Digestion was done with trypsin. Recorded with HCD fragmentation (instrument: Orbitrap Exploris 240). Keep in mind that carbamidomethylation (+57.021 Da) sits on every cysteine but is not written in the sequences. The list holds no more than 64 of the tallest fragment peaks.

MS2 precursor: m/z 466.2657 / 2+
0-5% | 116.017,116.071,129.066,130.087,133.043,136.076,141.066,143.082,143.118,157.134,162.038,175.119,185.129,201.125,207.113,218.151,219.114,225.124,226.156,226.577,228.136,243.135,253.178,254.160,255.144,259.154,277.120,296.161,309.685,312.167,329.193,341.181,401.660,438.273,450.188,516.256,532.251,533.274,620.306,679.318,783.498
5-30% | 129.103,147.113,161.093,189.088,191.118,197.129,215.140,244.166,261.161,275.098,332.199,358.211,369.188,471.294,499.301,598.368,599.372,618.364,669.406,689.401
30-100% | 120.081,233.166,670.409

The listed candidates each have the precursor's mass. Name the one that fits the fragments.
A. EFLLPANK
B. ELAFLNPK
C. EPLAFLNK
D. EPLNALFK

Best fit: B
Count of matched b and y ions: 4 for A, 8 for B, 2 for C and 1 for D.

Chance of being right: 0.99
What each peak is:
147.113  y_1
244.166  y_2
358.211  y_3
471.294  y_4
618.364  y_5
309.685  y_5++
689.401  y_6
243.135  b_2
129.103  y_1-H2O
130.087  y_1-NH3
226.156  y_2-H2O
341.181  y_3-NH3
225.124  b_2-H2O
296.161  b_3-H2O
215.140  a_2
157.134  LA-CO internal
185.129  LA internal
191.118  AF-CO internal
219.114  AF internal
228.136  LN internal
120.081  imm. F
Probably co-isolated: FIAVGLGPR/2 at m/z 465.28, with y_1 175.119, b_2 261.161, y_3 329.193, b_3 332.199, y_5 499.301, y_6 598.368, y_7 669.406